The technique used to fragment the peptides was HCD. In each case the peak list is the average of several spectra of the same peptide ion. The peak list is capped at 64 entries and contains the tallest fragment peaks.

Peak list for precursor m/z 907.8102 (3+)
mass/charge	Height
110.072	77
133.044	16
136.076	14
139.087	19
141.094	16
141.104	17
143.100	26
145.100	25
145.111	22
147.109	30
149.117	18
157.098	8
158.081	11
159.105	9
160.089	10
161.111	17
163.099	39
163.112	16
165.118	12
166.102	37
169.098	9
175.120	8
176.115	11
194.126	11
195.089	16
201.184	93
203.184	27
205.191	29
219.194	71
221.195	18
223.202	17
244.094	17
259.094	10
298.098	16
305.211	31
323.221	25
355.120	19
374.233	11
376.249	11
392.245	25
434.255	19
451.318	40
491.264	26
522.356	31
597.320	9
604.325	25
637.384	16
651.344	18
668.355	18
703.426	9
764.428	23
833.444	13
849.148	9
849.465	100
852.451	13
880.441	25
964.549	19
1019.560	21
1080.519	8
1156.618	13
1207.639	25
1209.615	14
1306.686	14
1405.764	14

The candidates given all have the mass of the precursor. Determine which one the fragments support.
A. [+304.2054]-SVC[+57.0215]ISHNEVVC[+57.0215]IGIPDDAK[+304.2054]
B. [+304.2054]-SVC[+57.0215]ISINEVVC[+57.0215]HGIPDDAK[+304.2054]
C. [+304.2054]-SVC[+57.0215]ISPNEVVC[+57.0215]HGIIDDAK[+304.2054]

Option B. Compare the matched b and y ions: 9 for A, 14 for B and 6 for C.

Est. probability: 99%
Matched peaks: y5 849.465, imm H 110.072, y1 451.318, y2 522.356, tag ion 305.211, b13^2+ 880.441, b8 1207.639, b1 392.245, b4 764.428, y7 1019.560, C[+57.0215]HG internal 355.120, b6 964.549, b3 651.344, imm C(cam) 133.044, y3 637.384, b10 1405.764, b9 1306.686, b5-H2O 833.444, y8 1156.618